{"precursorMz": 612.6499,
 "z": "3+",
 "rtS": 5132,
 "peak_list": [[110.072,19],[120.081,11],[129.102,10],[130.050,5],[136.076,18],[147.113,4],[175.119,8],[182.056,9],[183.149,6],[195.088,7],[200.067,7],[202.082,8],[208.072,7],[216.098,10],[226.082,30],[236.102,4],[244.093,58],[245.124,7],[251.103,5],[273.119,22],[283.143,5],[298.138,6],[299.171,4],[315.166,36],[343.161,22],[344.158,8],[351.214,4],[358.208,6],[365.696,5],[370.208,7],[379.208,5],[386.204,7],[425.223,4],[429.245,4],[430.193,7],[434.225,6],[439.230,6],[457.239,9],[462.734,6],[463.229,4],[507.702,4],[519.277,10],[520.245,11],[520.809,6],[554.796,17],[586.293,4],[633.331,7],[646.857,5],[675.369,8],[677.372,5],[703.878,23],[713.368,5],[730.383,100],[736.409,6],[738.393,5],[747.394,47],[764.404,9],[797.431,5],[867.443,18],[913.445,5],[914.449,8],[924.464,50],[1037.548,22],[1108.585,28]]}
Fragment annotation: 175.119 [y1], 463.229 [y5], 520.245 [y6], 633.331 [y7], 730.383 [y8], 365.696 [y8++], 867.443 [y9], 434.225 [y9++], 924.464 [y10], 462.734 [y10++], 1037.548 [y11], 519.277 [y11++], 1108.585 [y12], 554.796 [y12++], 646.857 [y14++], 675.369 [y15++], 703.878 [y16++], 747.394 [y17++], 130.050 [b1], 244.093 [b2], 343.161 [b3], 430.193 [b4], 245.124 [y2-NH3], 425.223 [y9-H2O++], 738.393 [y17-H2O++], 226.082 [b2-H2O], 216.098 [a2], 315.166 [a3], 195.088 [internal GH], 202.082 [internal SGG], 273.119 [internal SGGA], 299.171 [internal GGAI], 379.208 [internal ALGH], 110.072 [imm H]
Peptide: (+27.99)-TNVSGGAIALGHPLGGSGSR (prob. 80%); or T(+27.99)NVSGGAIALGHPLGGSGSR (prob. 10%)
Same sequence; the site is what is uncertain.

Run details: The sample material stems from Mus musculus. Experimental condition: genotype: wild type; material: heart; extract: integral membrane fraction (carbonate-extracted); time: adult. The digest was prepared with trypsin.